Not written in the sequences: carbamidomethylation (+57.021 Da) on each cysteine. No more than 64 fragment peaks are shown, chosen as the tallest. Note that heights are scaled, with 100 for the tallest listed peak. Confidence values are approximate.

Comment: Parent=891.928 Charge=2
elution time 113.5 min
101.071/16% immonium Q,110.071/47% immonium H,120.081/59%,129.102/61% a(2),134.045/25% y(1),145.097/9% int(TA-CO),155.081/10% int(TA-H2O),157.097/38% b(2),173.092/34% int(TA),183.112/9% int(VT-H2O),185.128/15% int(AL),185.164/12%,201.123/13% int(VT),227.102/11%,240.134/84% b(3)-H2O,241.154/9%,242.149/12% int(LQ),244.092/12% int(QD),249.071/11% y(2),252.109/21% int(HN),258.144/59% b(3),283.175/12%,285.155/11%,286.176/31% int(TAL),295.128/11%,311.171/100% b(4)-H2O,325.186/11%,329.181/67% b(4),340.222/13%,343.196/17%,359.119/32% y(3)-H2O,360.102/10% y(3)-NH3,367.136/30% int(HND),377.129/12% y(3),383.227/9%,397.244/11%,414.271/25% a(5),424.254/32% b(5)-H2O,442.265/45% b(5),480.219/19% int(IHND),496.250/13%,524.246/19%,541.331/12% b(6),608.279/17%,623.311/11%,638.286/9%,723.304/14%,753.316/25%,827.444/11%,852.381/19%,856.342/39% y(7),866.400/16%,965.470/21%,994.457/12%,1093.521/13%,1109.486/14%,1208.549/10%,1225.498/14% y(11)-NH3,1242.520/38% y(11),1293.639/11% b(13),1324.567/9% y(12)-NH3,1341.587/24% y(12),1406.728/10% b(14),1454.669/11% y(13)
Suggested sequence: GVTALVSDAIHNDLQDD
ID confidence: very strong
Bond coverage: 10 of 16 | From protein: DNA-directed RNA polymerase I subunit RPA49 (POLR1E, Q9GZS1) | Protein's organism: Homo sapiens | Residues whose order the peaks leave open: G1-V2, S7-I10, H11-D13

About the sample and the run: Sampled organism(s): Homo sapiens. Recorded for this sample: material: T lymphocyte nuclei; extract: TiO2 phosphopeptide enrichment; silac mix: resting vs IL-2 stimulated 5 min. Method used for fragmentation: HCD.